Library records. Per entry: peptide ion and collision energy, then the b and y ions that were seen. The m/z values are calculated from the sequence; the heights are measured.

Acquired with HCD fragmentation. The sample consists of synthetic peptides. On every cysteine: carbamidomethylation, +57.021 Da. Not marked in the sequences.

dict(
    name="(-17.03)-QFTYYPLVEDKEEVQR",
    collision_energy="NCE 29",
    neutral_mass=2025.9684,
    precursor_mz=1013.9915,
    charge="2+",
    data=[
    (175.119, 4, "y1"),
    (303.178, 5, "y2"),
    (360.155, 18, "b3"),
    (402.246, 4, "y3"),
    (523.219, 37, "b4"),
    (531.289, 6, "y4"),
    (622.828, 2, "y10^2"),
    (660.331, 4, "y5"),
    (671.354, 71, "y11^2"),
    (686.282, 14, "b5"),
    (752.886, 24, "y12^2"),
    (783.335, 3, "b6"),
    (788.426, 12, "y6"),
    (834.417, 5, "y13^2"),
    (903.453, 10, "y7"),
    (1032.496, 30, "y8"),
    (1131.564, 15, "y9"),
    (1244.648, 8, "y10"),
    (1341.701, 100, "y11"),
    (1496.694, 1, "b12"),
    (1504.764, 8, "y12")
]
)

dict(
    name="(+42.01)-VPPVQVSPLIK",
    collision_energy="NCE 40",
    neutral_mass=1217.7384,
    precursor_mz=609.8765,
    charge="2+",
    data=[
    (147.113, 100, "y1"),
    (239.139, 6, "b2"),
    (260.197, 57, "y2"),
    (336.192, 1, "b3"),
    (373.281, 4, "y3"),
    (392.750, 1, "y7^2"),
    (442.284, 2, "y8^2"),
    (470.334, 60, "y4"),
    (490.811, 26, "y9^2"),
    (539.337, 73, "y10^2"),
    (557.366, 36, "y5"),
    (563.319, 8, "b5"),
    (656.434, 27, "y6"),
    (784.493, 40, "y7"),
    (883.561, 26, "y8"),
    (980.614, 30, "y9"),
    (1077.667, 2, "y10")
]
)

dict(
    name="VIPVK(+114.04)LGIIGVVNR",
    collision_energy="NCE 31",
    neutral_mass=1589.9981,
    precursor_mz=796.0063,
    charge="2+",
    data=[
    (175.119, 1, "y1"),
    (213.160, 4, "b2"),
    (289.162, 3, "y2"),
    (310.213, 1, "b3"),
    (388.230, 4, "y3"),
    (524.350, 1, "b9^2"),
    (544.320, 11, "y5"),
    (591.870, 9, "y10^2"),
    (641.404, 2, "y11^2"),
    (651.419, 2, "b5"),
    (657.404, 10, "y6"),
    (689.930, 100, "y12^2"),
    (746.472, 2, "y13^2"),
    (764.503, 1, "b6"),
    (770.488, 3, "y7"),
    (827.510, 30, "y8"),
    (940.594, 23, "y9"),
    (1182.732, 10, "y10"),
    (1281.800, 2, "y11"),
    (1378.853, 9, "y12")
]
)

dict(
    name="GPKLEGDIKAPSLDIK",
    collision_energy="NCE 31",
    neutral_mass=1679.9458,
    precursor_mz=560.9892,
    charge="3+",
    data=[
    (147.113, 36, "y1"),
    (155.081, 6, "b2"),
    (260.197, 100, "y2"),
    (283.176, 10, "b3"),
    (336.700, 5, "y6^2"),
    (349.179, 1, "b7^2"),
    (372.219, 2, "y7^2"),
    (375.224, 5, "y3"),
    (396.261, 9, "b4"),
    (436.266, 7, "y8^2"),
    (488.308, 2, "y4"),
    (492.808, 11, "y9^2"),
    (505.287, 10, "b10^2"),
    (525.303, 10, "b5"),
    (575.340, 3, "y5"),
    (578.832, 2, "y11^2"),
    (582.325, 2, "b6"),
    (597.330, 3, "b12^2"),
    (643.354, 3, "y12^2"),
    (653.872, 3, "b13^2"),
    (672.393, 24, "y6"),
    (697.352, 19, "b7"),
    (699.896, 4, "y13^2"),
    (711.385, 38, "b14^2"),
    (743.430, 19, "y7"),
    (763.943, 3, "y14^2"),
    (767.927, 3, "b15^2"),
    (810.436, 11, "b8"),
    (871.525, 3, "y8"),
    (938.531, 1, "b9"),
    (1009.568, 2, "b10")
]
)

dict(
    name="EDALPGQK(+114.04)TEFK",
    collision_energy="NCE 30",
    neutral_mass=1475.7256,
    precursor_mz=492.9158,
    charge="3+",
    data=[
    (147.113, 7, "y1"),
    (245.077, 3, "b2"),
    (294.181, 11, "y2"),
    (316.114, 4, "b3"),
    (423.224, 2, "y3"),
    (429.198, 1, "b4"),
    (447.738, 1, "y6^2"),
    (476.248, 2, "y7^2"),
    (524.271, 5, "y4"),
    (524.775, 100, "y8^2"),
    (581.317, 4, "y9^2"),
    (766.409, 4, "y5"),
    (894.468, 2, "y6"),
    (951.489, 6, "y7"),
    (1048.542, 3, "y8")
]
)

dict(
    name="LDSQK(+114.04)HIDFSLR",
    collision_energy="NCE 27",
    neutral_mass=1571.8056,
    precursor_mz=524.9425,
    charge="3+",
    data=[
    (175.119, 4, "y1"),
    (229.118, 24, "b2"),
    (316.150, 2, "b3"),
    (375.235, 4, "y3"),
    (375.711, 1, "y6^2"),
    (412.206, 5, "b6^2"),
    (444.240, 6, "y7^2"),
    (468.749, 2, "b7^2"),
    (522.303, 14, "y4"),
    (526.262, 3, "b8^2"),
    (565.309, 18, "y8^2"),
    (629.339, 6, "y9^2"),
    (637.330, 23, "y5"),
    (672.855, 100, "y10^2"),
    (686.347, 1, "b5"),
    (730.368, 100, "y11^2"),
    (750.414, 11, "y6"),
    (823.406, 6, "b6"),
    (887.473, 9, "y7"),
    (1129.611, 1, "y8")
]
)

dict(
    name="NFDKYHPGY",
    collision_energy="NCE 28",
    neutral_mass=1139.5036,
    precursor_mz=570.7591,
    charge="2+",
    data=[
    (182.081, 6, "y1"),
    (239.103, 3, "y2"),
    (262.119, 13, "b2"),
    (336.155, 100, "y3"),
    (377.146, 5, "b3"),
    (382.690, 2, "y6^2"),
    (403.185, 3, "b6^2"),
    (440.203, 5, "y7^2"),
    (451.711, 1, "b7^2"),
    (473.214, 7, "y4"),
    (480.222, 11, "b8^2"),
    (505.241, 4, "b4"),
    (513.738, 21, "y8^2"),
    (636.278, 13, "y5"),
    (668.304, 6, "b5"),
    (764.373, 12, "y6"),
    (805.363, 60, "b6"),
    (879.400, 44, "y7"),
    (1026.468, 5, "y8")
]
)